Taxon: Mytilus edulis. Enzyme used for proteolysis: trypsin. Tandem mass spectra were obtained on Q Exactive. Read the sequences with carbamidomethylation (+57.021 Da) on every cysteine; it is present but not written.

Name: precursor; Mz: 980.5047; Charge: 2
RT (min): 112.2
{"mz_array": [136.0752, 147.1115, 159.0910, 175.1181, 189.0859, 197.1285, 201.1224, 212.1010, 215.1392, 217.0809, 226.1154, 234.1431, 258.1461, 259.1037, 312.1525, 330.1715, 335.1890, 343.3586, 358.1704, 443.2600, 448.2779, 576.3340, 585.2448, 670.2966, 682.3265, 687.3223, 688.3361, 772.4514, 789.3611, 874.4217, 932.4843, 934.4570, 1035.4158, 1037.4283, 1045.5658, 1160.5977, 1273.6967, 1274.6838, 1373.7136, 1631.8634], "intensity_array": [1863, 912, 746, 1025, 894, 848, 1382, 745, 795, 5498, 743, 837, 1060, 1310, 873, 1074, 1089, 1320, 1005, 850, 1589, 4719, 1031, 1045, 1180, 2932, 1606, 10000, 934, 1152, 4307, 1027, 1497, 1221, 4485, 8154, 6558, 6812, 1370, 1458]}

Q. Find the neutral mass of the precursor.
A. It comes to 1958.995 Da, via (m/z − 1.00728) × 2.

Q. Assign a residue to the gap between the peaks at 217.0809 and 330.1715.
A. The match is leucine or isoleucine (L/I): gap 113.0906, residue mass 113.0841.

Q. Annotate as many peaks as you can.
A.
- y8, 772.4514
- y11, 1160.5977
- y12, 1273.6967
- b2, 217.0809
- y6, 576.3340
- y10, 1045.5658
- y9, 932.4843
- b7, 687.3223
- y4, 448.2779
- internal LS, 201.1224
- internal SGN, 259.1037
- y3, 335.1890
- b3, 330.1715
- internal LSG, 258.1461
- b7-NH3, 670.2966
- internal SGNV, 358.1704
- y1, 147.1115
- a2, 189.0859
- b3-H2O, 312.1525
- internal PV, 197.1285
- y2, 234.1431
- internal LT, 215.1392

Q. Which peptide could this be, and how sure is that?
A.
1. SELSGNVIDLCPVGALTSK (confident)

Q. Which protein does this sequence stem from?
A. NADH-ubiquinone oxidoreductase 75 kDa subunit, mitochondrial (MEDL_3573, A0A8S3Q200), residues 241 to 259 (shared; other genes: 1).

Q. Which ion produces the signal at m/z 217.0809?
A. Assignment for m/z 217.0809: b2, i.e. the first 2 residues (SE), charge 1+.

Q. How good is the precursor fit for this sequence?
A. Against the calculated m/z of 980.5064, the error is -1.8 ppm.

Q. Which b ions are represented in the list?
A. b2, b3 and b7.